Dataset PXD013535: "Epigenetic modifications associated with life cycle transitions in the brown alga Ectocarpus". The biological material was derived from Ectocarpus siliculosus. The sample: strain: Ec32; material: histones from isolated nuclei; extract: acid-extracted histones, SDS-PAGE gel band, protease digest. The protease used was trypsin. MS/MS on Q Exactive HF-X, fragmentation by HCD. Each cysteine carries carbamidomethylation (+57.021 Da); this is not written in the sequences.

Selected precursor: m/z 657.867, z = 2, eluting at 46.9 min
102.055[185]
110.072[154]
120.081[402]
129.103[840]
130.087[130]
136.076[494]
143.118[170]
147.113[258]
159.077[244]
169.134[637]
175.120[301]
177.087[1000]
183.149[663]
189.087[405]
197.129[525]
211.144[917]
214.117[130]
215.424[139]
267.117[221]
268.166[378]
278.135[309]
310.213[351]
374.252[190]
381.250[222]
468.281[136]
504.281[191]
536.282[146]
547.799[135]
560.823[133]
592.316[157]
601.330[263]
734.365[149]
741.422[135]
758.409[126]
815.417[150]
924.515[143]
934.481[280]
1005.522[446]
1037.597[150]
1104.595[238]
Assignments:
- y2, 177.087
- y3, 278.135
- y8, 734.365
- y10, 934.481
- y11, 1005.522
- y12, 1104.595
- y13^2, 601.330
- b2, 211.144
- b3, 310.213
- b4, 381.250
- b5, 468.281
- b11, 1037.597
- y2-18, 159.077
- y13-18^2, 592.316
- b12-18^2, 560.823
- a2, 183.149
- int. PV-28, 169.134
- int. TS, 189.087
- int. PV, 197.129
- int. PVA, 268.166
- imm(E), 102.055
Match: LPVASLKEAGATSA
P(correct): 99%
Modifications: none; Molecular formula: C57H99N15O20; Calculated monoisotopic mass: 1313.7191 Da; Bonds covered: 8 of 13; Protein match: Uncharacterized protein (Esi_0367_0013, D7FZG1); Residues: 60-73; Organism: Ectocarpus siliculosus; Neutral mass: 1313.719 Da; Order not shown by the fragments: K7-A11, S13-A14